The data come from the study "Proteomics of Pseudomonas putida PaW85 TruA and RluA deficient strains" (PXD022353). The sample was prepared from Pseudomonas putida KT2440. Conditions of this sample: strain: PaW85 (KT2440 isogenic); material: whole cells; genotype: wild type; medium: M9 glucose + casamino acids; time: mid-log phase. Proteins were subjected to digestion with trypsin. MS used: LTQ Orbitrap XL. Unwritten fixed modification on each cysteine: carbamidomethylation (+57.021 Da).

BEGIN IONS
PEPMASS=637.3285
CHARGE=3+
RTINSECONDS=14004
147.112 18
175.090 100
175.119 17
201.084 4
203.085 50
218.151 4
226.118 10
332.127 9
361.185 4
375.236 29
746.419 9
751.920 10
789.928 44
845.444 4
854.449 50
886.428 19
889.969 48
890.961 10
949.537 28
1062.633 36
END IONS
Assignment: MAESSDQVLSFLRDLAK (0.99)
PTMs: none; Error: +1.1 ppm; Share of listed intensity explained: 80%; Cleavages seen: 8 of 16; Precursor neutral mass: 1908.964 Da
Ions assigned: 147.11: y1 | 175.09: a2 | 203.09: b2 | 218.15: y2 | 332.13: b3 | 746.42: y13(2+) | 789.93: y14(2+) | 845.44: y15-H2O(2+) | 854.45: y15(2+) | 889.97: y16(2+) | 949.54: y8 | 1062.63: y9